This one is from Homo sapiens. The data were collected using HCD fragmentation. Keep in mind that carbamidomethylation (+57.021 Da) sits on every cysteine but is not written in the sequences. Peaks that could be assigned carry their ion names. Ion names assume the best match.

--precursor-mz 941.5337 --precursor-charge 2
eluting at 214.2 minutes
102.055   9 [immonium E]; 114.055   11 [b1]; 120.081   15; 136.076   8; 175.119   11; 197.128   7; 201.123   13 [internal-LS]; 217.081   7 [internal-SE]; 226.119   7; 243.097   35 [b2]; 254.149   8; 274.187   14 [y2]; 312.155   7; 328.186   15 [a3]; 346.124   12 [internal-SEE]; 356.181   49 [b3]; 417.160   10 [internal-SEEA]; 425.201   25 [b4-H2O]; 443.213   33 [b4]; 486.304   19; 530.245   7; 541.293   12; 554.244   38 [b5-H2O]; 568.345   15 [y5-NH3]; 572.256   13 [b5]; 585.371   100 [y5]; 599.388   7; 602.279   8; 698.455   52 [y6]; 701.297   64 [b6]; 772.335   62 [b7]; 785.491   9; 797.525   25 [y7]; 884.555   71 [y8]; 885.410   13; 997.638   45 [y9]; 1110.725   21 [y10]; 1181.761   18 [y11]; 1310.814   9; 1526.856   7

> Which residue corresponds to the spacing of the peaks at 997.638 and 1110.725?
The gap equals 113.087 and corresponds to leucine or isoleucine (L/I), which has a residue mass of 113.084.

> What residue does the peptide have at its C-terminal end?
Residue: valine (V).

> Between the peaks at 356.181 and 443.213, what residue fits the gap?
The interval measures 87.032 and matches serine (S), residue mass 87.032.

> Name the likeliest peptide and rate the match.
(+42.01)-AELSEEALLSVLPTIRV, probability 99%

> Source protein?
Ubiquitin carboxyl-terminal hydrolase 5 (USP5, P45974), residues 2 to 18.

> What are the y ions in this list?
y2, y5, y6, y7, y8, y9, y10 and y11.

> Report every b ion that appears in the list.
b1, b2, b3, b4, b5, b6 and b7.

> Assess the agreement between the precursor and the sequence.
The computed m/z is 941.5302; the error is therefore +3.7 ppm.